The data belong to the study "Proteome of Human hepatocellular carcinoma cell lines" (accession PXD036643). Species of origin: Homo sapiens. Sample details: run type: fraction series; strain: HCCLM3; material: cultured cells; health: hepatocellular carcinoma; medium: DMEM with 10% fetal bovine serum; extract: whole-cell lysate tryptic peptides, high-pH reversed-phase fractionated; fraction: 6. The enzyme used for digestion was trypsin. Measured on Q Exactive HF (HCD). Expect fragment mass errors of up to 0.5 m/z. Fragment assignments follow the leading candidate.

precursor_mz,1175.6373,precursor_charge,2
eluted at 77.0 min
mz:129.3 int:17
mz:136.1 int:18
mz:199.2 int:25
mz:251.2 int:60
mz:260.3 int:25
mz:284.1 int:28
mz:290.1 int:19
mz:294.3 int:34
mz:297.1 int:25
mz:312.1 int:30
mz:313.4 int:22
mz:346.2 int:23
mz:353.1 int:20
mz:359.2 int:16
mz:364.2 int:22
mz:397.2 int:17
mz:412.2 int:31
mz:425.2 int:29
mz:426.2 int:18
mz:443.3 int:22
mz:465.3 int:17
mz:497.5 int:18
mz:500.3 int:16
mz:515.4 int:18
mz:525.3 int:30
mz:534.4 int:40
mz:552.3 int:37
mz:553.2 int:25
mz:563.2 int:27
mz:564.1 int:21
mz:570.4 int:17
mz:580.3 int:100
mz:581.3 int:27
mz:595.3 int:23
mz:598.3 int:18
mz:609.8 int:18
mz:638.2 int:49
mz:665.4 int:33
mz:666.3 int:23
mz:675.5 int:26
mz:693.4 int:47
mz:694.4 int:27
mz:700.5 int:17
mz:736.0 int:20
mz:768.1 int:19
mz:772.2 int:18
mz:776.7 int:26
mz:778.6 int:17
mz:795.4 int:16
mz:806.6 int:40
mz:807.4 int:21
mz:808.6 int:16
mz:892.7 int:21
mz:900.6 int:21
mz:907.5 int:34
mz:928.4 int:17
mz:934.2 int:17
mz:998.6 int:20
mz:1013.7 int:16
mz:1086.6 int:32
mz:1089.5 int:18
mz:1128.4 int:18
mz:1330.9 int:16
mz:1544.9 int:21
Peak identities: 260.3: y2 | 359.2: y3 | 907.5: y8 | 1544.9: y14 | 580.3: b5 | 693.4: b6 | 806.6: b7 | 312.1: b3-H2O | 425.2: b4-H2O | 675.5: b6-H2O | 552.3: a5 | 778.6: a7 | 443.3: b4 or y4-NH3 | 581.3: b5 iso1 | 694.4: b6 iso1
Proposed peptides:
1. EVTLHLLPGEQLLC(cam)EASTVLK (0.99)
Calculated monoisotopic mass: 2349.2614 Da
Precursor mass error: -0.6 ppm
Bonds covered: 6 of 20
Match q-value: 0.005
Protein's organism: Homo sapiens
Neutral mass: 2349.260 Da
Stretches of unproven order: E1-H5, P8-L13, C14-T18, L20-K21